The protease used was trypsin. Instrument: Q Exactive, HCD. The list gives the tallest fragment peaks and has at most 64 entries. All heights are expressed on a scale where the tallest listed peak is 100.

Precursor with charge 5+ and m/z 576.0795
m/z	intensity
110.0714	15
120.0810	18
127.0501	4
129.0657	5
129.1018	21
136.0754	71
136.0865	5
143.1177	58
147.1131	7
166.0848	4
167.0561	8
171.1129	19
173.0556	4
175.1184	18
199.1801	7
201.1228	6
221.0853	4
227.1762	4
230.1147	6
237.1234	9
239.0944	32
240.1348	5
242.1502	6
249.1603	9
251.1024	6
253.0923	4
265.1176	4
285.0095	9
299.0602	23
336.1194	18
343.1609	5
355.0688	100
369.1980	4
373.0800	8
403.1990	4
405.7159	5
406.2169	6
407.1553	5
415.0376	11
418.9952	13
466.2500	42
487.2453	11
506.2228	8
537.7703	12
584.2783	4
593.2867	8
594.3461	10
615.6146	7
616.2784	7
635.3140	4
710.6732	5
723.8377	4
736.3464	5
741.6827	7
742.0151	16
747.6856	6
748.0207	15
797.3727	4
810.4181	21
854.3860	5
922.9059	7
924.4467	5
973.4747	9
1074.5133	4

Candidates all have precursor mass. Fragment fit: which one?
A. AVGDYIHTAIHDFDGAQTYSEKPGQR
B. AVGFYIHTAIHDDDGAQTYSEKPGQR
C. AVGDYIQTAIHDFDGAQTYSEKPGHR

C
Matched b and y ions: 4 for A, 2 for B and 17 for C.

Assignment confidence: 99%
Ion assignments: 175.1184 y(1), 369.1980 y(3), 466.2500 y(4), 594.3461 y(5), 810.4181 y(7), 405.7159 y(7) 2+, 973.4747 y(8), 487.2453 y(8) 2+, 1074.5133 y(9), 537.7703 y(9) 2+, 854.3860 y(15) 2+, 922.9059 y(16) 2+, 615.6146 y(16) 3+, 710.6732 y(19) 3+, 171.1129 b(2), 343.1609 b(4), 506.2228 b(5), 593.2867 y(10)-NH3 2+, 143.1177 a(2), 129.0657 internal-GA, 173.0556 internal-GD, 230.1147 internal-QT, 237.1234 internal-TY-CO, 242.1502 internal-IQ, 251.1024 internal-YS, 253.0923 internal-HD, 265.1176 internal-TY, 336.1194 internal-GDY, 110.0714 imm(H), 120.0810 imm(F), 136.0754 imm(Y)